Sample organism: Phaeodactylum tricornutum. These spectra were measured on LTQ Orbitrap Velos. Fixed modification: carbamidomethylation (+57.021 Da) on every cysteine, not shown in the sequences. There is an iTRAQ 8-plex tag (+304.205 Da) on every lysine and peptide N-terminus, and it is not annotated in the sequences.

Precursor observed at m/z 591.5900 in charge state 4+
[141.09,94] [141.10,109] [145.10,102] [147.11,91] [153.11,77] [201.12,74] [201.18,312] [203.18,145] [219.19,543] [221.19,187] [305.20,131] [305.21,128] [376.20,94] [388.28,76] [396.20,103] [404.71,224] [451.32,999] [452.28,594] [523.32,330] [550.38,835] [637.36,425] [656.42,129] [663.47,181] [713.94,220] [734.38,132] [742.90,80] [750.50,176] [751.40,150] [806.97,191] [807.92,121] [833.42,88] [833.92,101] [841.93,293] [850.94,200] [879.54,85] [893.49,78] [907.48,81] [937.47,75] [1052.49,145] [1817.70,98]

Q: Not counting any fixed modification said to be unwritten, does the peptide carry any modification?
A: Negative.

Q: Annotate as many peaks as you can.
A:
  451.32 y1
  550.38 y2
  663.47 y3
  750.50 y4
  879.54 y5
  656.42 y6²⁺
  713.94 y7²⁺
  806.97 y9²⁺
  452.28 b1
  523.32 b2
  637.36 b3
  751.40 b4
  937.47 b6
  1052.49 b7
  742.90 b8²⁺
  850.94 b10²⁺
  907.48 b11²⁺
  841.93 b10-H2O²⁺
  201.12 int(SL)
  305.21 intact tag

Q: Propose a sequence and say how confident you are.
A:
1) FANNGEDKESLVK, probability 99%